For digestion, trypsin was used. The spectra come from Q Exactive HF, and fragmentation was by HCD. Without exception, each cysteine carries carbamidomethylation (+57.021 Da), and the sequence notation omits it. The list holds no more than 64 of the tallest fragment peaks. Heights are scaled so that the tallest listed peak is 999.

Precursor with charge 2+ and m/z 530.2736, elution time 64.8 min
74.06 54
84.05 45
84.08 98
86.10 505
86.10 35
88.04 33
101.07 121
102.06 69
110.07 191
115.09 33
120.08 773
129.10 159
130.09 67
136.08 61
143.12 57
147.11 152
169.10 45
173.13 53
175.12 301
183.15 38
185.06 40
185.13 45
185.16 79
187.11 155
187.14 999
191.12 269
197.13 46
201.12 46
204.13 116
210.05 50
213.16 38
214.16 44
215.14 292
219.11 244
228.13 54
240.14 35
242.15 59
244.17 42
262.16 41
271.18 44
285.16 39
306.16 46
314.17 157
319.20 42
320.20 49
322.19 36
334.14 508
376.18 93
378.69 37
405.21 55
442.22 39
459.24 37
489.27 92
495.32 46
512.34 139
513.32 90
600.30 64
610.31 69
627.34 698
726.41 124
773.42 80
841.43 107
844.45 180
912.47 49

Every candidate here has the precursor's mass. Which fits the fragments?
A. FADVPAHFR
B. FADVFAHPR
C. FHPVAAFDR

Answer: A

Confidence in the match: 0.99
Peak labels:
88.04 → D immonium
110.07 → H immonium
120.08 → F immonium
169.10 → int PA
175.12 → y1
191.12 → a2
197.13 → int VP
219.11 → b2
306.16 → int PAH
314.17 → y5++
322.19 → y2
334.14 → b3
442.22 → y3-NH3
459.24 → y3
610.31 → y5-NH3
627.34 → y5
726.41 → y6
841.43 → y7
912.47 → y8